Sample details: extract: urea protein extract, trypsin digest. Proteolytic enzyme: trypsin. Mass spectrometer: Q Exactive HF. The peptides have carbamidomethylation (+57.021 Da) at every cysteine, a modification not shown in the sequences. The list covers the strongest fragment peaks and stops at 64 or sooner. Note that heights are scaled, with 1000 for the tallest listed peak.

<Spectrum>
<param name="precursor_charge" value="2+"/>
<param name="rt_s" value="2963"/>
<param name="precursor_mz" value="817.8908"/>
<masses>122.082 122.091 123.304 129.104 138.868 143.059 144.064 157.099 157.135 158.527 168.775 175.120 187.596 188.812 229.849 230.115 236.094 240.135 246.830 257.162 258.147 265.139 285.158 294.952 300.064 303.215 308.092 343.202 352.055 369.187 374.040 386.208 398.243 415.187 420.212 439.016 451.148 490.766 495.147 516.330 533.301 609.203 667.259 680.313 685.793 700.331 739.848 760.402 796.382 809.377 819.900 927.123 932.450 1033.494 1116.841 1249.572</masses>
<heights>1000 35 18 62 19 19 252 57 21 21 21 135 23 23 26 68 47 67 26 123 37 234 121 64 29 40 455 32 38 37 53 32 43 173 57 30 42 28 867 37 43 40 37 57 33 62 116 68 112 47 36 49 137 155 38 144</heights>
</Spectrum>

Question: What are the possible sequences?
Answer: (+43.01)-LTQSETGDEDNVKR
Match confidence: fairly high, 90%

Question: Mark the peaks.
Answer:
- a1, 129.104
- b1, 157.099
- y1, 175.120
- b2-H2O, 240.135
- b2, 258.147
- y2, 303.215
- b3, 386.208
- y4, 516.330
- y12-H2O++, 680.313
- y13++, 739.848
- y6, 760.402
- parent-NH3++, 809.377
- y8, 932.450
- y9, 1033.494
- y11, 1249.572

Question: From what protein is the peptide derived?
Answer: Cuticle protein (IscW_ISCW020942, B7Q5M8, Ixodes scapularis), residues 45 to 58.

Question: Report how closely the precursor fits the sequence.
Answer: theoretical_mz=817.8845; error=+7.8 ppm.

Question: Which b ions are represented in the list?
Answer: b1, b2 and b3.